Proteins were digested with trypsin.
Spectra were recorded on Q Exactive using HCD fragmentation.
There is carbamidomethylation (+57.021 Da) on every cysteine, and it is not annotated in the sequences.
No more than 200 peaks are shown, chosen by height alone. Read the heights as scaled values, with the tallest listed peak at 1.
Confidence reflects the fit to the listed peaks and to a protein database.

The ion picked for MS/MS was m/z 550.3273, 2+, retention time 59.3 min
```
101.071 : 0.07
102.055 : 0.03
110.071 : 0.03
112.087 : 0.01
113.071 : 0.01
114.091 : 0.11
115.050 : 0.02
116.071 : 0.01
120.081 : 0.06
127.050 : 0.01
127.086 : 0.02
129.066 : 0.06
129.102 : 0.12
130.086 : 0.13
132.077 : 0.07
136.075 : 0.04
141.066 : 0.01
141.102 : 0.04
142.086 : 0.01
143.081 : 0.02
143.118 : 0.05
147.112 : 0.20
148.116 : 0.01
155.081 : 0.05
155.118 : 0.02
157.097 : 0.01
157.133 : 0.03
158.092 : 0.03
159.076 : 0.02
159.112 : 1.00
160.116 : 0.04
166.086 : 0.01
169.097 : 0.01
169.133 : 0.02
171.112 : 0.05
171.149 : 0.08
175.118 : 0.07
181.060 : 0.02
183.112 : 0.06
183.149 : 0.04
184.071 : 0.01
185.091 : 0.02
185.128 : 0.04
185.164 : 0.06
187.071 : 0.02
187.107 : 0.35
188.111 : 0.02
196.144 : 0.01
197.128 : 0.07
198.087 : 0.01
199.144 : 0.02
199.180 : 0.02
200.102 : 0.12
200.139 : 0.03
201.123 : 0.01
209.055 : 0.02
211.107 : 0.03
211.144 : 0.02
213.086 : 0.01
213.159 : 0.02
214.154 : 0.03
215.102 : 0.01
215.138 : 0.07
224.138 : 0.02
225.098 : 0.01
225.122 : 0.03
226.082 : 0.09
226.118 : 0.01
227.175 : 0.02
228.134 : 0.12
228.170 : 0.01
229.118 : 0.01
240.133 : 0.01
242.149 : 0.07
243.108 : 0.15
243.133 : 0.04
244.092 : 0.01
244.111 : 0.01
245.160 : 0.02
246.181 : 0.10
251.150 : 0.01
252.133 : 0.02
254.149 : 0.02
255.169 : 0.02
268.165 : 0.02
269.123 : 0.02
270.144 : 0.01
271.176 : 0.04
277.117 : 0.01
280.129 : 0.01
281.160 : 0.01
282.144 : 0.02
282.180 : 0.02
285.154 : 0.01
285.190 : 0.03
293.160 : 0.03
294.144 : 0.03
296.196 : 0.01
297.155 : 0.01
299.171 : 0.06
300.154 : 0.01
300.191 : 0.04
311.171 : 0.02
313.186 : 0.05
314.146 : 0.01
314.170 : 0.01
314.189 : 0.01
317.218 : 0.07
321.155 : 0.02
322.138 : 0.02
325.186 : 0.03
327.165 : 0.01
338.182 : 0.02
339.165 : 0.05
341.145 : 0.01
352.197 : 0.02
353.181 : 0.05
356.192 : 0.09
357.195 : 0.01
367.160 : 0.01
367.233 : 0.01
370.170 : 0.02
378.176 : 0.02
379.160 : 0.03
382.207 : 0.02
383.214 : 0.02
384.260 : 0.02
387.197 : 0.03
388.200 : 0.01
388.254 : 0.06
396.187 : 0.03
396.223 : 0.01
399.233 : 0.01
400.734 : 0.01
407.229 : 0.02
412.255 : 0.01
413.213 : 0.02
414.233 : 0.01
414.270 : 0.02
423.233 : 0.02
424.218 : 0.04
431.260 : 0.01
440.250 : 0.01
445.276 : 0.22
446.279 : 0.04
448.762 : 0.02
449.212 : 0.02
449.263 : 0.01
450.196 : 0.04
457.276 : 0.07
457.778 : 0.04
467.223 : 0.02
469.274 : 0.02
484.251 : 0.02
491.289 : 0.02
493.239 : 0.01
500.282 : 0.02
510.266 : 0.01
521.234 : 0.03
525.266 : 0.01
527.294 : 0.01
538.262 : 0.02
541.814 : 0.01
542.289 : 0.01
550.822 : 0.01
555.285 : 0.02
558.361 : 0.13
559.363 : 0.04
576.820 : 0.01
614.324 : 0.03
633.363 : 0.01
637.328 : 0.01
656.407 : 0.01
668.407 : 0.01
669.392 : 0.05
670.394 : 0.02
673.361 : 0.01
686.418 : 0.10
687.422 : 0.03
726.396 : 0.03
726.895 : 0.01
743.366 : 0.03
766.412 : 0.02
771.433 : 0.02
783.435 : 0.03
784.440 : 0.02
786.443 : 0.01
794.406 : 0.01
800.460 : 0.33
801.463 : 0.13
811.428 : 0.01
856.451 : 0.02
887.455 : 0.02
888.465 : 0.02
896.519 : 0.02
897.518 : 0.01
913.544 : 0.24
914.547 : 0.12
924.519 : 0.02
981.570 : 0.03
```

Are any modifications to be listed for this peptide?
No reportable modification.

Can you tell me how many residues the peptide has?
A total of 11 residues.

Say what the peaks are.
* 147.112 = y1 +K
* 246.181 = y2 +V
* 317.218 = y3 +A
* 388.254 = y4 +A
* 445.276 = y5 +G
* 558.361 = y6 +L
* 686.418 = y7 +Q
* 800.460 = y8 +N
* 400.734 = y8++
* 913.544 = y9 +I
* 457.276 = y9++
* 187.107 = b2 +SV
* 300.191 = b3 +I
* 414.233 = b4 +N
* 542.289 = b5 +Q
* 783.435 = b8 +LGA
* 129.102 = y1-H2O
* 130.086 = y1-NH3
* 228.170 = y2-H2O
* 669.392 = y7-NH3
* 896.519 = y9-NH3
* 448.762 = y9-NH3++
* 169.097 = b2-H2O
* 282.180 = b3-H2O
* 396.223 = b4-H2O
* 525.266 = b5-NH3
* 766.412 = b8-NH3
* 159.112 = a2
* 541.814 = precursor-NH3++
* 129.066 = internal GA
* 143.081 = internal AA
* 143.118 = internal LG-CO
* 171.112 = internal LG
* 185.164 = internal VI-CO
* 200.102 = internal GAA
* 200.139 = internal IN-CO
* 213.159 = internal VI
* 214.154 = internal QL-CO
* 228.134 = internal IN
* 242.149 = internal QL
* 243.108 = internal NQ
* 299.171 = internal QLG
* 313.186 = internal LGAA
* 356.192 = internal INQ
* 413.213 = internal NQLG
* 469.274 = internal INQL
* 101.071 = Imm-Q
* 148.116 = y1 isotope
* 160.116 = a2 isotope
* 188.111 = b2 isotope
* 244.111 = internal NQ isotope
* 314.189 = internal LGAA isotope
* 357.195 = internal INQ isotope
* 446.279 = y5 isotope
* 449.263 = y9-NH3++ isotope
* 457.778 = y9++ isotope
* 559.363 = y6 isotope
* 670.394 = y7-NH3 isotope
* 687.422 = y7 isotope
* 784.440 = b8 isotope
* 801.463 = y8 isotope
* 897.518 = y9-NH3 isotope
* 914.547 = y9 isotope

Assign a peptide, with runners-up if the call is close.
SVINQLGAAVK, probability 0.99

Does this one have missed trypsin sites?
None were missed.

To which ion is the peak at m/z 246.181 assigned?
m/z 246.181 corresponds to y2, i.e. the last 2 residues (VK), charge 1+.

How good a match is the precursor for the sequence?
Calculated m/z: 550.3271; error: +0.3 ppm.

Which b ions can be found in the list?
b2, b3, b4, b5 and b8.